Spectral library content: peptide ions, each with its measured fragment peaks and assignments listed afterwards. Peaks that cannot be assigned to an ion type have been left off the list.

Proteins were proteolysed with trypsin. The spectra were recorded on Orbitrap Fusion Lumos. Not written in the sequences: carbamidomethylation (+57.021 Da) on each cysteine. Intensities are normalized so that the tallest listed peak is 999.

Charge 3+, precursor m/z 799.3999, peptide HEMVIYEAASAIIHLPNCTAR
[102.055:45] "imm(E)"
[110.071:531] "imm(H)"
[136.076:67] "imm(Y)"
[175.118:59] "y1"
[239.114:154] "a2"
[249.098:106] "b2-18"
[267.108:337] "b2"
[364.234:83] "internal IIH"
[380.140:131] "b3-18"
[398.149:105] "b3"
[484.741:55] "y8(2+)"
[497.215:142] "b4"
[557.256:83] "b10-18(2+)"
[566.259:41] "b10(2+)"
[610.300:204] "b5"
[718.328:999] "y6"
[773.364:54] "b6"
[831.414:386] "y7"
[902.407:283] "b7"
[968.466:580] "y8"
[973.446:213] "b8"
[1044.479:161] "b9"
[1065.547:53] "y19(2+)"
[1081.552:397] "y9"
[1184.540:200] "b11-18"
[1194.639:110] "y10"
[1202.547:62] "b11"
[1265.675:65] "y11"
[1315.626:83] "b12"
[1352.701:105] "y12"
[1428.727:41] "b13"
Probability: 99%

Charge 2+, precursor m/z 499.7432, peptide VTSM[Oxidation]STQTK
[129.102:618] "y1-18"
[130.086:182] "y1-17"
[147.113:448] "y1"
[173.128:761] "a2"
[183.112:84] "b2-18"
[201.123:447] "b2"
[248.161:120] "y2"
[270.145:128] "b3-18"
[359.193:81] "y3-17"
[399.685:129] "y7(2+)"
[450.213:99] "y8(2+)"
[477.269:138] "y4"
[564.298:605] "y5"
[647.331:115] "y6-64"
[711.333:207] "y6"
[734.366:740] "y7-64"
[780.349:222] "y7-18"
[798.363:999] "y7"
[835.413:275] "y8-64"
[899.420:424] "y8"
Probability: 99%